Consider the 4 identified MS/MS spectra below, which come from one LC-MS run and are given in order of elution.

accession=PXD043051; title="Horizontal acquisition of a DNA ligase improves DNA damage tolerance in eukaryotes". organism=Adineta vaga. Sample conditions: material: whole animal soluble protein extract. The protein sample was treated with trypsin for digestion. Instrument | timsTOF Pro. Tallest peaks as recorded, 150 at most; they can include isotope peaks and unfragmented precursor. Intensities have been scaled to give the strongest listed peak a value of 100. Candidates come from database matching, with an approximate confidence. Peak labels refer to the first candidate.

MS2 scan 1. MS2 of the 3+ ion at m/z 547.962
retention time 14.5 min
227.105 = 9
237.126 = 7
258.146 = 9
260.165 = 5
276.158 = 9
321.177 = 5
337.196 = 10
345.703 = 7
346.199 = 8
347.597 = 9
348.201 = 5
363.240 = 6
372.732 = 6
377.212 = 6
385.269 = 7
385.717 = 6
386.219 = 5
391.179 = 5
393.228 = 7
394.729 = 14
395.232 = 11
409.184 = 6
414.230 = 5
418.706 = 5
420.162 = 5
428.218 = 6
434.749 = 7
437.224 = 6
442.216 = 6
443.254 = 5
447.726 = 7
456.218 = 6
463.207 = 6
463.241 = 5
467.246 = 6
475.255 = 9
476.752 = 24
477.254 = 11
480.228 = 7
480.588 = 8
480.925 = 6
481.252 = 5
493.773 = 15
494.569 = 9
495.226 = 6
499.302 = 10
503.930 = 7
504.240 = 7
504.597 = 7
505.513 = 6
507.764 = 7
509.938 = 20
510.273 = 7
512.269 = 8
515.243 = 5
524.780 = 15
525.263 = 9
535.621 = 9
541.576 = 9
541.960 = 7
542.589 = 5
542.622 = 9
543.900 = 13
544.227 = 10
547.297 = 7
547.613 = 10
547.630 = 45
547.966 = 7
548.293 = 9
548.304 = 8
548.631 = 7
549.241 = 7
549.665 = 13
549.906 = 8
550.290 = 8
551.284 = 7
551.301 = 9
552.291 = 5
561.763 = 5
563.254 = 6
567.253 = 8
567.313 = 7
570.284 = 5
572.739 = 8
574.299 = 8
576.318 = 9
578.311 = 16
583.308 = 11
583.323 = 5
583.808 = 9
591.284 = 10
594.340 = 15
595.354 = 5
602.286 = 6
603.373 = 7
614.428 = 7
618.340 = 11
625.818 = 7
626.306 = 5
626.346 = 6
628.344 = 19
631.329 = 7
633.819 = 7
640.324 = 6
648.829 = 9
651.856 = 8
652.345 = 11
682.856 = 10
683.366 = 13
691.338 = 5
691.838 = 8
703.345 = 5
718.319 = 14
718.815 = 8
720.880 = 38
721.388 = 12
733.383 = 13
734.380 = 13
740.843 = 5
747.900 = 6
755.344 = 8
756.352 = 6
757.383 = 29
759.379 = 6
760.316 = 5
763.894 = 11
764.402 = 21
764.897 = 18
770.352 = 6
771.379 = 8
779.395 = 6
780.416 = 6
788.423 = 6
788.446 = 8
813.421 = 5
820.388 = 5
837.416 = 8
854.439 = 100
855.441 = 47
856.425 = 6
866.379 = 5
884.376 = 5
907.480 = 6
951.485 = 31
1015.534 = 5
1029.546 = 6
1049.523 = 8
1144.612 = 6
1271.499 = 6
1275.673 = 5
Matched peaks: b6-H2O 2+ 337.196, b6 2+ 346.199, b7-H2O 2+ 385.717, b7-H2O 2+ isotope 386.219, b7 2+ 394.729, b7 2+ isotope 395.232, b8 2+ 443.254, y8-H2O 2+ 467.246, KHNT internal 481.252, y4 499.302, b9 2+ 507.764, y9 2+ 524.780, precursor-H2O 3+ 541.960, precursor 3+ 547.966, precursor 3+ isotope 548.304, b5-H2O 576.318, b5 594.340, y5 628.344, y12-H2O 2+ 691.838, y6 757.383, b7 788.446, y7-NH3 837.416, y7 854.439, y7 isotope 855.441, y8 951.485
Hits:
* IKHNTPPPEENPLR	good, 90%
PTMs: none
Measured neutral mass: 1640.864 Da
Order taken from the database: I1-T5, N11-R14

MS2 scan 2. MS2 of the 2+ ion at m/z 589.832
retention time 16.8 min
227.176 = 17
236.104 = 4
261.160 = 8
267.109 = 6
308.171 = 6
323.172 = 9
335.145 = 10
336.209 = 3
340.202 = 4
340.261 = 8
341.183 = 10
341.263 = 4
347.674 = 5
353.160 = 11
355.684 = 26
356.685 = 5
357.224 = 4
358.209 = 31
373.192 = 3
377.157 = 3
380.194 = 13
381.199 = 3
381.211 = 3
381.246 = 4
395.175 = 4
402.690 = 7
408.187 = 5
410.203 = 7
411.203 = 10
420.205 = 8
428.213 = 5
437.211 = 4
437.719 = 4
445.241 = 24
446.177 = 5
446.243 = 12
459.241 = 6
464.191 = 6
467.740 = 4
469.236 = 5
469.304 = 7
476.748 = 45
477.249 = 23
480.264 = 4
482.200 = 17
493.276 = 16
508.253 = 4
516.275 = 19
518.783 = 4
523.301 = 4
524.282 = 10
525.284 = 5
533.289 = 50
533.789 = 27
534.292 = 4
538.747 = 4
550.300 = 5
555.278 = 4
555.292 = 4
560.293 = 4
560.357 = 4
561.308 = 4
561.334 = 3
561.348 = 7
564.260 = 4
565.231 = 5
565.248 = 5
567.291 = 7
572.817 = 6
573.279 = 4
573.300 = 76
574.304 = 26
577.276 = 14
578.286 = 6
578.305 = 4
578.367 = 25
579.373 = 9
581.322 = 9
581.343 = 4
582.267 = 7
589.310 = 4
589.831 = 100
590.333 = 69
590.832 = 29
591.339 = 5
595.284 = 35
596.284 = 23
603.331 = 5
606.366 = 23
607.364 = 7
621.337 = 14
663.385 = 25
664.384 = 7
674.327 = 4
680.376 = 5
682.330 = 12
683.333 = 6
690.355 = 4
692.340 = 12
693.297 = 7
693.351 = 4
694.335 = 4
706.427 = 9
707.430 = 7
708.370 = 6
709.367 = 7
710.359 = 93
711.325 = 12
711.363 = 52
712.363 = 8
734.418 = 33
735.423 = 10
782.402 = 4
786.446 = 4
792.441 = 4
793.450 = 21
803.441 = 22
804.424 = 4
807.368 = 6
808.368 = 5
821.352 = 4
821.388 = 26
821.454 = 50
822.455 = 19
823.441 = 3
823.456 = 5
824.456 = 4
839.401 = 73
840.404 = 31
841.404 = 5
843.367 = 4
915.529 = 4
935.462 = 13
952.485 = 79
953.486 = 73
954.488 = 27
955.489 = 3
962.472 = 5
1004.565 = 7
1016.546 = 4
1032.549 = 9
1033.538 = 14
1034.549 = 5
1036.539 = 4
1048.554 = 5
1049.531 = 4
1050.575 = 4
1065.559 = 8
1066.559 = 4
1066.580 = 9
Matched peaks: b2 227.176, y2 261.160, EH internal 267.109, b3 340.261, y3-NH3 341.183, b3 isotope 341.263, HGAS internal 353.160, y7 2+ 355.684, y3 358.209, LEH internal 380.194, LEH internal isotope 381.199, y8-H2O 2+ 411.203, y8 2+ 420.205, y4-NH3 428.213, y4 445.241, y4 isotope 446.243, y9-H2O 2+ 467.740, b4 469.304, y9 2+ 476.748, y9 2+ isotope 477.249, LLEH internal 493.276, y5 516.275, y10-H2O 2+ 524.282, y10 2+ 533.289, y10 2+ isotope 533.789, y10 2+ 2nd isotope 534.292, y6-H2O 555.292, y6 573.300, y6 isotope 574.304, a5 578.367, a5 isotope 579.373, precursor-NH3 2+ 581.322, precursor 2+ 589.831, precursor 2+ isotope 590.333, precursor 2+ 2nd isotope 590.832, precursor 2+ 3rd isotope 591.339, b5 606.366, b5 isotope 607.364, b6 663.385, b6 isotope 664.384, a7 706.427, a7 isotope 707.430, y7 710.359, y7 isotope 711.363, y7 2nd isotope 712.363, b7 734.418, b7 isotope 735.423, b8-H2O 803.441, y8-H2O 821.388, b8 821.454, b8 isotope 822.455, b8 2nd isotope 823.456, b8 3rd isotope 824.456, y8 839.401, y8 isotope 840.404, y8 2nd isotope 841.404, y9-NH3 935.462, y9 952.485, y9 isotope 953.486, y9 2nd isotope 954.488, y9 3rd isotope 955.489, b10 1032.549, y10-NH3 1048.554
Hits:
* LLLEHGASPNK	firm, 99%
PTMs: none
Measured neutral mass: 1177.649 Da
Order taken from the database: none

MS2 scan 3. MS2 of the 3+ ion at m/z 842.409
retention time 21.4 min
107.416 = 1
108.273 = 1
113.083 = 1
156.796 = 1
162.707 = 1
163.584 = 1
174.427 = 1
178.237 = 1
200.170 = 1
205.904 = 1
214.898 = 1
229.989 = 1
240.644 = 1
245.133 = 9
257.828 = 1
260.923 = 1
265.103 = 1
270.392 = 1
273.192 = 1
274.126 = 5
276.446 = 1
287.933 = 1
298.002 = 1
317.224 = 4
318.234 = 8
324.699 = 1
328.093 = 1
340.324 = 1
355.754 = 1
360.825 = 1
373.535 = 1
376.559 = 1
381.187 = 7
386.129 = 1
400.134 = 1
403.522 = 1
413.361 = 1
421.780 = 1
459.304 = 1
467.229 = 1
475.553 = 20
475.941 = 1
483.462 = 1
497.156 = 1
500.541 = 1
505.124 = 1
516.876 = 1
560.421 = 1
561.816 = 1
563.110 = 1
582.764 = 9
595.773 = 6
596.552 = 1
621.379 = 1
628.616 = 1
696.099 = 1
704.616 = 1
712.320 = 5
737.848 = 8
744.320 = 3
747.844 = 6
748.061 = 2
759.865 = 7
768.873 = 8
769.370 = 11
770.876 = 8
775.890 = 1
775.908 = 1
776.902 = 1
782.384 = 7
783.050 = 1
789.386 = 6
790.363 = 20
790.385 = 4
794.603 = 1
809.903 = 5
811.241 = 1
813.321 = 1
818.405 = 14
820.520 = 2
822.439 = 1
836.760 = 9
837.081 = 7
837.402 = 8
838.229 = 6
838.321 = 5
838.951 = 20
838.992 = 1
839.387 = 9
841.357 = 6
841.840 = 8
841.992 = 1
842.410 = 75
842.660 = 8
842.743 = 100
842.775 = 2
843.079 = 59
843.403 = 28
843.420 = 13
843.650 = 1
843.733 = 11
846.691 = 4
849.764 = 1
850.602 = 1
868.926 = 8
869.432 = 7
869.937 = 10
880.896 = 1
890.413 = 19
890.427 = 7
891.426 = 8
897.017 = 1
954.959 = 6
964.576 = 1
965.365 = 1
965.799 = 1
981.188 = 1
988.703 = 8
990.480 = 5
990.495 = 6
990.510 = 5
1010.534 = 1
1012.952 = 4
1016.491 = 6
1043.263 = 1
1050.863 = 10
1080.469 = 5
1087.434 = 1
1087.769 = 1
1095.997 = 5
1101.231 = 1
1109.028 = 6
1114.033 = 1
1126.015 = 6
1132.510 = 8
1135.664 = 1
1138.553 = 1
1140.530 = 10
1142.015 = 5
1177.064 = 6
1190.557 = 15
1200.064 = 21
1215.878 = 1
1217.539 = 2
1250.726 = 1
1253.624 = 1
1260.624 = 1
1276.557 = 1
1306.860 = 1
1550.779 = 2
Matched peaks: y3 317.224, b3 381.187, b13 2+ 712.320, b14-H2O 2+ 759.865, b14 2+ 768.873, b14 2+ isotope 769.370, y8 789.386, y8 isotope 790.385, b15-NH3 2+ 809.903, b15 2+ 818.405, b7 839.387, precursor 3+ 842.410, precursor 3+ isotope 842.743, precursor 3+ 2nd isotope 843.079, precursor 3+ 3rd isotope 843.420, b16 2+ 868.926, b16 2+ isotope 869.432, b16 2+ 2nd isotope 869.937, y9 890.427, b18 2+ 954.959, y20 2+ 1016.491, b21-H2O 2+ 1095.997, b22 2+ 1140.530, y23-NH3 2+ 1190.557, b11-H2O 1217.539
Hits:
* KDHINC(+57.02)AHATSSTIVTGDDQGAVK	good, 90%
PTMs: carbamidomethylation on C6
Measured neutral mass: 2524.205 Da
Order taken from the database: K1-H3, N5-A7, H8-T13, G17-D18, D19-G21, V23-K24

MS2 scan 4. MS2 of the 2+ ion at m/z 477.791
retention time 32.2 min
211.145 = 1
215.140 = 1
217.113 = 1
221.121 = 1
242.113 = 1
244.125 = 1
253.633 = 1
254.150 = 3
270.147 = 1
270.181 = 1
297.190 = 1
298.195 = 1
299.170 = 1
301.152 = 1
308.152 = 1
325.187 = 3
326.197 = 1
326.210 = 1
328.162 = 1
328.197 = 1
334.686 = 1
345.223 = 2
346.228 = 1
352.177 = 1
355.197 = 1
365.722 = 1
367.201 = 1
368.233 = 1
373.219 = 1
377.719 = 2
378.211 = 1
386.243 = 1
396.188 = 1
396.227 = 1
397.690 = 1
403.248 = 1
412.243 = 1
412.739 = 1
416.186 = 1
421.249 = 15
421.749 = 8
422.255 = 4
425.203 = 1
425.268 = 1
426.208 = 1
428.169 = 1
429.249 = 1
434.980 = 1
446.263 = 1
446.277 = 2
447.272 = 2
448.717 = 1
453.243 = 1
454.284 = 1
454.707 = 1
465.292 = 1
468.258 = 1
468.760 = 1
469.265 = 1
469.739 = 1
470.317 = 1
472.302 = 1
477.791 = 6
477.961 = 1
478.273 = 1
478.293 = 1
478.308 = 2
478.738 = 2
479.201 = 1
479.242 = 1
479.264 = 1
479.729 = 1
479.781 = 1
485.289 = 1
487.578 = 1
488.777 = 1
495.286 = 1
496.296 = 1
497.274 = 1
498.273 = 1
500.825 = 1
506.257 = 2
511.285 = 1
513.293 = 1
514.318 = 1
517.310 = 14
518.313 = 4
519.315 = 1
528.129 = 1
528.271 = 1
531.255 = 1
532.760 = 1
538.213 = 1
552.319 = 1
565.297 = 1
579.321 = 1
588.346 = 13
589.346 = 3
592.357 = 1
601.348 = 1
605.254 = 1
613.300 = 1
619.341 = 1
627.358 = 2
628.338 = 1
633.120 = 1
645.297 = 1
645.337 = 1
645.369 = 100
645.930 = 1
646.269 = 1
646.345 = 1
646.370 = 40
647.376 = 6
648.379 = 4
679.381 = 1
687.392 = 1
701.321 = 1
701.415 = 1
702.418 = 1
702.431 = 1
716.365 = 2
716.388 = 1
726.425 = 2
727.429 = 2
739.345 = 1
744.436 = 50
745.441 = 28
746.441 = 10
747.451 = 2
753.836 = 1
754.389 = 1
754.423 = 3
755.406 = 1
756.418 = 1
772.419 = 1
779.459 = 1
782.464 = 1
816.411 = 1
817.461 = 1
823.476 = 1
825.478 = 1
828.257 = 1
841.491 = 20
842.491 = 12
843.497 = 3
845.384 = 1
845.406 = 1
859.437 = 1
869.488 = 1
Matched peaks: b2 211.145, TL internal 215.140, PVG internal 254.150, VGAA internal 299.170, GAAT internal 301.152, PVGA internal 325.187, y3-NH3 328.197, y3 345.223, PVGAA internal 396.227, y9-H2O 2+ 412.243, y9-NH3 2+ 412.739, y9 2+ 421.249, y9 2+ isotope 421.749, y9 2+ 2nd isotope 422.255, y4-NH3 429.249, y4 446.277, precursor 2+ 477.791, precursor 2+ isotope 478.293, PVGAAT internal 497.274, y5 517.310, y5 isotope 518.313, y5 2nd isotope 519.315, y6 588.346, y6 isotope 589.346, y7-H2O 627.358, y7-NH3 628.338, y7 645.369, y8-H2O 726.425, y8 744.436, y8 isotope 745.441, y8 2nd isotope 746.441, y8 3rd isotope 747.451, y9-H2O 823.476, y9 841.491, y9 isotope 842.491, y9 2nd isotope 843.497
Hits:
* IPVGAATLGR	firm, 99%
PTMs: none
Measured neutral mass: 953.567 Da
Order taken from the database: L8-R10